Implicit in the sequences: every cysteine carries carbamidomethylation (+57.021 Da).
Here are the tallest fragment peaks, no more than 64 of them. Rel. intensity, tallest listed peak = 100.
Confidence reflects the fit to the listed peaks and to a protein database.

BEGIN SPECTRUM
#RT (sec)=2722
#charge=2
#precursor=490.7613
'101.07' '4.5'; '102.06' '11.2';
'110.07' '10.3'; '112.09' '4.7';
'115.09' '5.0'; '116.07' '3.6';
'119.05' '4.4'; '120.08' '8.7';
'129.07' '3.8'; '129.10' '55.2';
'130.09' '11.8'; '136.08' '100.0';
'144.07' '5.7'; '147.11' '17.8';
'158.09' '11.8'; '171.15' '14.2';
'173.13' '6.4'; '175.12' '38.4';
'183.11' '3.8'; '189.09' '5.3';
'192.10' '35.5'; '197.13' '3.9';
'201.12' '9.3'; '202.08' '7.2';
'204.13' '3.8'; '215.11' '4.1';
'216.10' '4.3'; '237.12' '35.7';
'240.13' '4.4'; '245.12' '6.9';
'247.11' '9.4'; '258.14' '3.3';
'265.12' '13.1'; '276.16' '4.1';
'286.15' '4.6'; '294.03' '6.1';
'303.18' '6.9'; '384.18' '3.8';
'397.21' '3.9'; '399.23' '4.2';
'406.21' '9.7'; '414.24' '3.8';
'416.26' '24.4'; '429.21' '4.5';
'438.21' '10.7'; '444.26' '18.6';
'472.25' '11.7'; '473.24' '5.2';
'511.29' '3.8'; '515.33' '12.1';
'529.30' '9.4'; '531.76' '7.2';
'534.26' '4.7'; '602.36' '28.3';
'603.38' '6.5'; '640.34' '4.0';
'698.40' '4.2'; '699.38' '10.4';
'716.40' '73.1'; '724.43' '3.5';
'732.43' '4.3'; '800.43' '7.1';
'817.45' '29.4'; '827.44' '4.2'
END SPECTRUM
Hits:
  YTNSVLQR, probability 0.99
Modifications: none; Chemical formula: C42H69N13O14; Calculated mass: 979.5087 Da; Share of listed intensity explained: 53%; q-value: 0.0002; From protein: Synemin (Synm, Q70IV5); Position in protein: 344-351; Organism: Mus musculus; Neutral mass: 979.508 Da
Peak identities:
| m/z | ion |
|---|---|
| 175.12 | y1+ |
| 303.18 | y2+ |
| 416.26 | y3+ |
| 515.33 | y4+ |
| 602.36 | y5+ |
| 716.40 | y6+ |
| 817.45 | y7+ |
| 265.12 | b2+ |
| 158.09 | y1-NH3+ |
| 286.15 | y2-NH3+ |
| 399.23 | y3-NH3+ |
| 699.38 | y6-NH3+ |
| 800.43 | y7-NH3+ |
| 247.11 | b2-H2O+ |
| 237.12 | a2+ |
| 216.10 | internal TN |
| 101.07 | Imm-Q |
| 112.09 | Imm-R-NH3 |
| 136.08 | Imm-Y |

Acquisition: Organism(s): Mus musculus. Conditions of this sample: genotype: wild type; material: skeletal muscle; extract: integral membrane fraction (carbonate-extracted); time: adult. Enzyme: trypsin.